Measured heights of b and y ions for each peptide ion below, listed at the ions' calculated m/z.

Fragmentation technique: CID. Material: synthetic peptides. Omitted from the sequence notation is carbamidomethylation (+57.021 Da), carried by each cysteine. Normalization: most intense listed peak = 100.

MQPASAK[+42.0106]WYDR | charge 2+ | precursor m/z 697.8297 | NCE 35
260.106: 12 "b2"
290.146: 1 "y2"
428.196: 1 "b4"
453.209: 3 "y3"
515.228: 1 "b5"
568.280: 100 "y9++"
586.265: 2 "b6"
632.309: 1 "y10++"
639.289: 4 "y4"
756.371: 3 "b7"
809.394: 4 "y5"
880.431: 3 "y6"
942.450: 2 "b8"
967.463: 4 "y7"
1038.500: 1 "y8"
1105.514: 1 "b9"
1135.553: 55 "y9"
1220.541: 1 "b10"

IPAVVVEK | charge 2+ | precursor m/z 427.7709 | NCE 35
211.144: 4 "b2"
371.229: 100 "y7++"
474.292: 3 "y4"
573.361: 4 "y5"
644.398: 18 "y6"
708.429: 1 "b7"
741.451: 19 "y7"

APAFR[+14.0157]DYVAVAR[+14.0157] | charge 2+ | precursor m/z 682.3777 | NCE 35
240.134: 4 "b3"
260.172: 7 "y2"
336.677: 2 "b6++"
346.708: 4 "y6++"
359.240: 14 "y3"
387.203: 8 "b4"
404.222: 4 "y7++"
418.208: 5 "b7++"
430.277: 21 "y4"
467.743: 19 "b8++"
489.280: 14 "y8++"
503.261: 13 "b9++"
529.346: 23 "y5"
552.795: 11 "b10++"
557.319: 11 "b5"
562.814: 12 "y9++"
588.314: 8 "b11++"
598.333: 32 "y10++"
646.859: 17 "y11++"
672.346: 100 "b6"
692.409: 87 "y6"
807.436: 73 "y7"
835.410: 9 "b7"
934.478: 20 "b8"
977.553: 9 "y8"
1005.515: 38 "b9"
1104.584: 41 "b10"
1175.621: 100 "b11"
1195.658: 1 "y10"

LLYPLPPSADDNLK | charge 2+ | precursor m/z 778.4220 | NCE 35
227.175: 3 "b2"
374.240: 3 "y3"
390.239: 11 "b3"
430.211: 1 "y8++"
478.738: 48 "y9++"
487.292: 4 "b4"
489.267: 1 "y4"
535.280: 2 "y10++"
583.806: 78 "y11++"
600.376: 30 "b5"
604.294: 2 "y5"
665.338: 100 "y12++"
697.428: 2 "b6"
721.880: 4 "y13++"
762.363: 1 "y7"
859.416: 5 "y8"
952.550: 2 "b9"
956.468: 83 "y9"
1067.577: 1 "b10"
1069.552: 3 "y10"
1166.605: 86 "y11"
1329.668: 3 "y12"
1409.731: 1 "b13"

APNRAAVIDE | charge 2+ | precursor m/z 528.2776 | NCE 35
263.087: 47 "y2"
340.696: 6 "b7++"
376.171: 25 "y3"
397.238: 11 "b8++"
439.241: 4 "b4"
454.751: 76 "b9++"
475.240: 11 "y4"
492.759: 6 "y9++"
510.278: 13 "b5"
546.277: 2 "y5"
581.315: 19 "b6"
617.314: 2 "y6"
680.384: 73 "b7"
793.468: 100 "b8"
887.458: 2 "y8"
908.495: 13 "b9"

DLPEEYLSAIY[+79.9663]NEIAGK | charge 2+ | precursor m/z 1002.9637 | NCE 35
388.255: 2 "y4"
517.298: 2 "y5"
584.256: 4 "b5"
631.341: 9 "y6"
711.339: 1 "y12++"
747.320: 11 "b6"
775.861: 1 "y13++"
860.404: 24 "b7"
874.371: 62 "y7"
888.908: 100 "y15++"
945.450: 7 "y16++"
947.436: 16 "b8"
987.455: 34 "y8"
1018.473: 12 "b9"
1058.492: 37 "y9"
1131.557: 31 "b10"
1145.524: 65 "y10"
1258.608: 22 "y11"
1374.587: 7 "b11"
1421.671: 15 "y12"
1488.629: 2 "b12"
1550.714: 3 "y13"
1617.672: 3 "b13"
1730.756: 13 "b14"
1776.809: 1 "y15"
1801.793: 9 "b15"
1858.815: 2 "b16"

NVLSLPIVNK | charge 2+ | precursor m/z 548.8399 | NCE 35
214.119: 23 "b2"
261.156: 6 "y2"
327.203: 25 "b3"
342.226: 1 "y6++"
360.224: 5 "y3"
385.742: 2 "y7++"
414.235: 16 "b4"
442.284: 13 "y8++"
473.308: 1 "y4"
491.818: 8 "y9++"
527.319: 25 "b5"
570.361: 66 "y5"
624.372: 1 "b6"
683.445: 28 "y6"
737.456: 3 "b7"
770.477: 69 "y7"
836.524: 8 "b8"
883.561: 100 "y8"
950.567: 5 "b9"

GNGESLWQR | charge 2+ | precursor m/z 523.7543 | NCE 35
172.072: 7 "b2"
175.119: 21 "y1"
303.178: 43 "y2"
358.136: 21 "b4"
409.711: 29 "y6++"
438.222: 14 "y7++"
489.257: 93 "y3"
495.244: 57 "y8++"
558.252: 14 "b6"
602.341: 29 "y4"
689.373: 100 "y5"
744.331: 7 "b7"
818.416: 14 "y6"
872.390: 14 "b8"
875.437: 29 "y7"

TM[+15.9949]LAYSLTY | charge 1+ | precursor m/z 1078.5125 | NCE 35
362.174: 5 "b3"
396.213: 5 "y3"
433.212: 13 "b4"
483.245: 3 "y4"
596.275: 34 "b5"
646.308: 15 "y5"
683.307: 18 "b6"
717.345: 9 "y6"
796.391: 71 "b7"
830.429: 13 "y7"
897.439: 100 "b8"